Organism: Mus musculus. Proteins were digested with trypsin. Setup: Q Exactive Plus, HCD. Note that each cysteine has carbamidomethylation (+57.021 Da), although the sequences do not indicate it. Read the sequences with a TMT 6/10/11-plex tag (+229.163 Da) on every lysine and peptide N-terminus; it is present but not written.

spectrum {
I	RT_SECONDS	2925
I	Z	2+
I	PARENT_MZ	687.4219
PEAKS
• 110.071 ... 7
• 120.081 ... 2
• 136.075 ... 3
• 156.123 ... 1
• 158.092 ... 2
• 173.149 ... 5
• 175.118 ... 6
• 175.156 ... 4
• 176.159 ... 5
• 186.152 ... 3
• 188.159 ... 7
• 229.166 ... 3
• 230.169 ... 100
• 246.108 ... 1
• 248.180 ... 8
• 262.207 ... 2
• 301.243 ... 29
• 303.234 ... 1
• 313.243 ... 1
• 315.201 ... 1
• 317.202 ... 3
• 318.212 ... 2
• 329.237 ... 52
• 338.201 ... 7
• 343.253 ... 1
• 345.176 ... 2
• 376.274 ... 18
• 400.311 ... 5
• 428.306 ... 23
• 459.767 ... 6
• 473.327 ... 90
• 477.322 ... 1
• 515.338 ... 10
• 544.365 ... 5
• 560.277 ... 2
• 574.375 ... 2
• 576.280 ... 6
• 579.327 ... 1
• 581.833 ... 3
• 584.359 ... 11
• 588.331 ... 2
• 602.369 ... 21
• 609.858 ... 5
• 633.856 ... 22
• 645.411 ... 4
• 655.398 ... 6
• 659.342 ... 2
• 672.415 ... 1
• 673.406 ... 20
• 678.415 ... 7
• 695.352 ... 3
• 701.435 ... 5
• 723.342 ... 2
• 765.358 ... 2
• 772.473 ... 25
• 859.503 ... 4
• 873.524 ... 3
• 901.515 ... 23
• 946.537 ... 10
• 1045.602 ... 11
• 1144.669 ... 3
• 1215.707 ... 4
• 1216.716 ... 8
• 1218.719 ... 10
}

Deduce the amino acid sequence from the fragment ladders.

Taking the precursor at m/z 687.4219 with its charge of 2+, we get a neutral mass of 1372.829 Da.

y series, C-terminal residue first, counted from water plus a proton (19.018):
y1 376.274: +357.256 = K(+229.16)
y2 473.327: +97.053 = P
y4 701.435: +228.108 = a mass that would fit D + L/I, or E + V, or M + P
y6 859.503: +158.068 = a mass that would fit A + S, or G + T
y7 946.537: +87.034 = S
y8 1045.602: +99.065 = V
Spacing between the final y ion and MH+: 328.23 = V with the terminal +229.16

The b ladder begins at 1.007 (a proton) and is read from the N-terminus:
b1 329.237: +328.230 = V with the terminal +229.16
b2 428.306: +99.069 = V
b3 515.338: +87.032 = S
b4 602.369: +87.031 = S
b5 673.406: +71.037 = A
b6 772.473: +99.067 = V
b7 901.515: +129.042 = E
End of the b ladder to MH+ - H2O: 454.31 = a mass that would fit K(+229.16) + P

Peptide match VVSSAVEPK; calc. mass 1372.833 Da.

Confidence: 0.99
Peak identities: {"376.274": "y(1)", "473.327": "y(2)", "701.435": "y(4)", "859.503": "y(6)", "946.537": "y(7)", "1045.602": "y(8)", "329.237": "b(1)", "428.306": "b(2)", "515.338": "b(3)", "602.369": "b(4)", "673.406": "b(5)", "772.473": "b(6)", "901.515": "b(7)", "584.359": "b(4)-18", "655.398": "b(5)-18", "301.243": "a(1)", "400.311": "a(2)", "574.375": "a(4)", "645.411": "a(5)", "873.524": "a(7)", "678.415": "precursor-18^2", "246.108": "int(SSA)", "345.176": "int(VSSA)", "230.169": "whole tag"}